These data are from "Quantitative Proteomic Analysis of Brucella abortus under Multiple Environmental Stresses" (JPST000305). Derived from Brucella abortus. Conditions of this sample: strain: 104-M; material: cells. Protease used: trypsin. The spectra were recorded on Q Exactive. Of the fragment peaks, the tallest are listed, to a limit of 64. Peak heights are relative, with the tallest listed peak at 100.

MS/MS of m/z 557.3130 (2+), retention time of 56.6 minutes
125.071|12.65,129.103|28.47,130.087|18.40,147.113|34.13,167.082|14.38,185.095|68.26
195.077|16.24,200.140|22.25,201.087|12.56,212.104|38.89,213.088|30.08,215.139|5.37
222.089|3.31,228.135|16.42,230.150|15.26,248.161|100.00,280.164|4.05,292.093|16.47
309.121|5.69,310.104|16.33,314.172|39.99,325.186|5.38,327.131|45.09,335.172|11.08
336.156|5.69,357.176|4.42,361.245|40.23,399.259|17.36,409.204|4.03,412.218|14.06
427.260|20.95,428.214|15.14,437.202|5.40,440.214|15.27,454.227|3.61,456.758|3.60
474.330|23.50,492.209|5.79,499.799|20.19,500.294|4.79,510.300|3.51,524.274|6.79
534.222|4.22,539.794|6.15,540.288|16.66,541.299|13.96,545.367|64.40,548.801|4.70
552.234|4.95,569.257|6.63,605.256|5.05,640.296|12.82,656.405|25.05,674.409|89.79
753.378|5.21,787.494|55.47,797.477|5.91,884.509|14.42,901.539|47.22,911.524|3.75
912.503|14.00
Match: DPNLEALITK (prob. 0.99)
Molecular formula: C49H84N12O17
Mass error: +3.3 ppm
Explained intensity: 84%
Source protein: DUF2059 domain-containing protein (BruAb1_1016, Q57DB8)
Residues: 71-80
Organism: Brucella abortus
Order not fixed by the main ion series: none
Peaks accounted for: 129.103 (y1-18); 130.087 (y1-17); 147.113 (y1); 185.095 (a2); 195.077 (b2-18); 200.140 (internal-NL-28); 201.087 (internal-EA); 212.104 (internal-PN); 213.088 (b2); 215.139 (internal-IT); 228.135 (internal-NL); 230.150 (y2-18); 248.161 (y2); 309.121 (b3-18); 310.104 (b3-17); 314.172 (internal-LEA); 325.186 (internal-PNL); 327.131 (b3); 357.176 (internal-NLE); 361.245 (y3); 399.259 (internal-ALIT); 412.218 (a4); 428.214 (internal-NLEA); 440.214 (b4); 454.227 (internal-PNLE); 474.330 (y4); 499.799 (y9^2); 545.367 (y5); 548.801 (p-17^2); 552.234 (b5-17); 569.257 (b5); 640.296 (b6); 656.405 (y6-18); 674.409 (y6); 753.378 (b7); 787.494 (y7); 884.509 (y8-17); 901.539 (y8)